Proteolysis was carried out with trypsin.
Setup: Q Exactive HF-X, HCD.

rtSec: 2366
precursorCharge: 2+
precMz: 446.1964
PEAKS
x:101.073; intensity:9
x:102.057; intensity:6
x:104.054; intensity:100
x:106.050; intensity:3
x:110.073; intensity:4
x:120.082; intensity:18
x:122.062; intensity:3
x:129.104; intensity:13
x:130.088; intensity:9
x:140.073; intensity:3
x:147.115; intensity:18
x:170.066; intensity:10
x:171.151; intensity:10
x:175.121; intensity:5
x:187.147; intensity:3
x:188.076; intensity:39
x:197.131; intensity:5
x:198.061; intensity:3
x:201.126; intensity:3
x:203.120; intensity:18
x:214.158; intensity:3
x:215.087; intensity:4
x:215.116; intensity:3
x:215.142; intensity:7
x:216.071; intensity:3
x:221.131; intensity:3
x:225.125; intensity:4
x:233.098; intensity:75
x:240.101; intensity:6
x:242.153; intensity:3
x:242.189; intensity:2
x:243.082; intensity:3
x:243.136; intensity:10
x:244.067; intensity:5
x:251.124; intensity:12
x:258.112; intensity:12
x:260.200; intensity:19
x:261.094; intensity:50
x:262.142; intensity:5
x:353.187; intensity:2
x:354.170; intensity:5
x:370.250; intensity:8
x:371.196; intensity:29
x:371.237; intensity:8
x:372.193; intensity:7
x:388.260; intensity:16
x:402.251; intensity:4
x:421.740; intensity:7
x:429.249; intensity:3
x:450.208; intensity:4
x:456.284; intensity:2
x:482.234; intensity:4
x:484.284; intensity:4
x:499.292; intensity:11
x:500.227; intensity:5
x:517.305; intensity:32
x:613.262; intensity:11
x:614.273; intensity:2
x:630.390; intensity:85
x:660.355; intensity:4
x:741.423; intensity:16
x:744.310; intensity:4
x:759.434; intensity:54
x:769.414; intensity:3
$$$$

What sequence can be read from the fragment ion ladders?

Precursor m/z 446.1964 at 2+ works out to 890.378 Da neutral mass.

y ions in order from the C-terminus, measured from water plus a proton (19.018):
y1 147.115: +128.097 = K
y2 262.142: +115.027 = D
y4 450.208: +188.066 = a gap that could be G + M, or S + T
y5 613.262: +163.054 = Y
y6 744.310: +131.048 = M
Step from the last y ion to MH+: 147.08 = F

Together the steps give FMY<gap 188.066>DK, with each open stretch written as its mass.

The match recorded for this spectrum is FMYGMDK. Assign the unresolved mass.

GM weighs 188.062, for the gap of 188.066.
Whole peptide: calculated 890.367 Da, measured 890.378.

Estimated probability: 99%
Identified fragments:
- y1, 147.12
- y2, 262.14
- y4, 450.21
- y5, 613.26
- y6, 744.31
- y1-H2O, 129.10
- y1-NH3, 130.09
- a2, 251.12
- M immonium, 104.05
- F immonium, 120.08
Further peaks fit a co-eluting peptide: MEIEQLK, 2+, precursor 445.74. Ions: y2 260.20, b2 261.09, y3 388.26, y4 517.31, y5 630.39, y6 759.43